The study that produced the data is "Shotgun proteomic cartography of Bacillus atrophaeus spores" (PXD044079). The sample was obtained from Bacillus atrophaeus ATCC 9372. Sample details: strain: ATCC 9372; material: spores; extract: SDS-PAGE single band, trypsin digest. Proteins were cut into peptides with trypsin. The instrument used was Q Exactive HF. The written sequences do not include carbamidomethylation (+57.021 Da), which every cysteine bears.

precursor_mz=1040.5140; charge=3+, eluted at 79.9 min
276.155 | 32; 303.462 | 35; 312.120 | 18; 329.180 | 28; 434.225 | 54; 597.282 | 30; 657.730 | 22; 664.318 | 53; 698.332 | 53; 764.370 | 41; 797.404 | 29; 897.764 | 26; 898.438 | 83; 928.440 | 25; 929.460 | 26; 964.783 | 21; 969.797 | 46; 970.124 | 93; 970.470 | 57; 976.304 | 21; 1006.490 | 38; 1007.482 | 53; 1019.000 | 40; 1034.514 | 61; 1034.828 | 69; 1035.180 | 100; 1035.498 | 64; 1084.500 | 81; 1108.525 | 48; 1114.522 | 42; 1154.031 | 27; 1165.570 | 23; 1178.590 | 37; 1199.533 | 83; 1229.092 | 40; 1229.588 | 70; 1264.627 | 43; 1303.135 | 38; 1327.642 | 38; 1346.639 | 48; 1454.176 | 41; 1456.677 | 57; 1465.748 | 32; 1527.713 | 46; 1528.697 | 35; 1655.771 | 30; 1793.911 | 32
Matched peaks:
- 276.155: y2
- 434.225: y4
- 597.282: y5
- 698.332: y6
- 797.404: y7
- 898.438: y8
- 1084.500: y10
- 1199.533: y11
- 1327.642: y12
- 664.318: y12^2
- 1456.677: y13
- 1527.713: y14
- 1655.771: y15
- 928.440: y17^2
- 1006.490: y19^2
- 1114.522: y21^2
- 1178.590: y22^2
- 1229.092: y23^2
- 1454.176: y27^2
- 1007.482: y28^3
- 764.370: b7
- 1108.525: b10
- 1165.570: b11
- 1264.627: b12
- 329.180: y3-18
- 1034.514: prec-18^3
- 1034.828: prec-17^3
- 1229.588: y23^2 isotope
Best match: VLTDSFTKTDGVSIQAEKDGETVTYSAEK
Estimated probability: 99%
Mods: none
Formula: C134H215N33O52
Calculated mass: 3118.5194 Da
Precursor error: +0.3 ppm
Matched intensity: 63%
Backbone bonds with an ion: 20 of 28
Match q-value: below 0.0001
Source protein: Dihydrolipoyl dehydrogenase (BATR1942_10335, A0ABN3ZAN1)
Protein positions: 245-273
Protein's organism: Bacillus atrophaeus
Order taken from the database: T3-F6, T9-D10, S13-I14, G20-E21, S26-A27, E28-K29